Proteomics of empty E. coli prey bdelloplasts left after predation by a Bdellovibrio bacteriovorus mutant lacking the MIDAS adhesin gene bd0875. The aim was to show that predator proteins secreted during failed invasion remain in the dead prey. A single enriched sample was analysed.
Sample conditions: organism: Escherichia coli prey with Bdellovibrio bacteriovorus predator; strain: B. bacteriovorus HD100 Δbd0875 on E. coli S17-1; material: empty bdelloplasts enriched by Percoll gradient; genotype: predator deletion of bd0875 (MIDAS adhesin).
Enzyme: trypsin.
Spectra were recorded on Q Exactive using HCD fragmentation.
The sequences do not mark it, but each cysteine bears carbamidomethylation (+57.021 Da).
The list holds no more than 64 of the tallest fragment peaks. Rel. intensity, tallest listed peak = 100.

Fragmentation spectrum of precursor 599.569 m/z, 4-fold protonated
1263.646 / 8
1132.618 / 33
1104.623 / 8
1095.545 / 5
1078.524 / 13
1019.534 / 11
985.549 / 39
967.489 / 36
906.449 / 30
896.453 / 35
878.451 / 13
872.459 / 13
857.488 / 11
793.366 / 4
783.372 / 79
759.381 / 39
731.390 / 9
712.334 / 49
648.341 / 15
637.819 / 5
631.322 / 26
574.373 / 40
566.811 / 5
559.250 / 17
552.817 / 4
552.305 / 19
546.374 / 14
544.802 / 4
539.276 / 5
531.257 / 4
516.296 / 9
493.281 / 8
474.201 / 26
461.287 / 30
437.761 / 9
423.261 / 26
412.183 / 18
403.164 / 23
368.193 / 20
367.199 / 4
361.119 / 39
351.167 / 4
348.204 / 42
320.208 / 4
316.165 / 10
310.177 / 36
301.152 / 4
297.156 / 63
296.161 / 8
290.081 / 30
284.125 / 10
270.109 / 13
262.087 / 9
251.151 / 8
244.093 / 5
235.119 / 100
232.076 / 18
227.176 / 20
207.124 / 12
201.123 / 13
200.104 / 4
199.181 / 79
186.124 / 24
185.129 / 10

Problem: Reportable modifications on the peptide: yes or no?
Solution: No modifications to list.

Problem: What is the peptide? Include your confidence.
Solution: LLPHIPADQFPAQALACELYK
How sure: 99%

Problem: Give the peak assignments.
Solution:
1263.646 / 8 [y11]
1132.618 / 33 [b10]
1104.623 / 8 [a10]
1095.545 / 5 [y9]
1078.524 / 13 [y9-NH3]
1019.534 / 11 [?]
985.549 / 39 [b9]
967.489 / 36 [y8]
906.449 / 30 [?]
896.453 / 35 [y7]
878.451 / 13 [y7-H2O]
872.459 / 13 [?]
857.488 / 11 [b8]
793.366 / 4 [?]
783.372 / 79 [y6]
759.381 / 39 [?]
731.390 / 9 [?]
712.334 / 49 [y5]
648.341 / 15 [?]
637.819 / 5 [?]
631.322 / 26 [int PHIPAD]
574.373 / 40 [b5]
566.811 / 5 [b10++]
559.250 / 17 [int PADQF]
552.817 / 4 [?]
552.305 / 19 [y4]
546.374 / 14 [a5]
544.802 / 4 [?]
539.276 / 5 [y9-H2O++]
531.257 / 4 [?]
516.296 / 9 [int PHIPA]
493.281 / 8 [b9++]
474.201 / 26 [int LACE]
461.287 / 30 [b4]
437.761 / 9 [?]
423.261 / 26 [y3]
412.183 / 18 [int PADQ]
403.164 / 23 [int CEL]
368.193 / 20 [int PAQA]
367.199 / 4 [?]
361.119 / 39 [int ACE]
351.167 / 4 [?]
348.204 / 42 [int LPH]
320.208 / 4 [?]
316.165 / 10 [int FPA]
310.177 / 36 [y2]
301.152 / 4 [?]
297.156 / 63 [int PAQ]
296.161 / 8 [?]
290.081 / 30 [int CE]
284.125 / 10 [int PAD]
270.109 / 13 [?]
262.087 / 9 [int CE-CO]
251.151 / 8 [int HI]
244.093 / 5 [int DQ]
235.119 / 100 [int PH]
232.076 / 18 [int AC]
227.176 / 20 [b2]
207.124 / 12 [int PH-CO]
201.123 / 13 [?]
200.104 / 4 [int AQ]
199.181 / 79 [a2]
186.124 / 24 [?]
185.129 / 10 [int AL]

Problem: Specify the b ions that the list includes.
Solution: b2, b4, b5, b8, b9 and b10.